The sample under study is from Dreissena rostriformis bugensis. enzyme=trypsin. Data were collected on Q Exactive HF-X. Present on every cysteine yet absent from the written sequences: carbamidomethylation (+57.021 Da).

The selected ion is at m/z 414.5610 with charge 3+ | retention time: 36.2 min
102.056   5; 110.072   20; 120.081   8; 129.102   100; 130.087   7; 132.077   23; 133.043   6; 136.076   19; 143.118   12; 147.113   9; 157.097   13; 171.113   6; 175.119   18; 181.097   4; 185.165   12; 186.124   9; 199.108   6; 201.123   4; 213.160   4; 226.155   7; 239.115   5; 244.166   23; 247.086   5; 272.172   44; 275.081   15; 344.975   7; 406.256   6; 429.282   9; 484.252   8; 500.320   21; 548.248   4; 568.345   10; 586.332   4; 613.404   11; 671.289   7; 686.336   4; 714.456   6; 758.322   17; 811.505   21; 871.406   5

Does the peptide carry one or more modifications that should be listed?
No modifications to list.

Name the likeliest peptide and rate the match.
{"NRCPTLAGKPK": "90%"}

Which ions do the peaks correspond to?
y1-H2O (129.102), y1-NH3 (130.087), imm(C(cam)) (133.043), y1 (147.113), y2-H2O (226.155), y2 (244.166), y8²⁺ (406.256), y4 (429.282), y5 (500.320), internal-PTLAGK (568.345), y6 (613.404), y7 (714.456), y8 (811.505)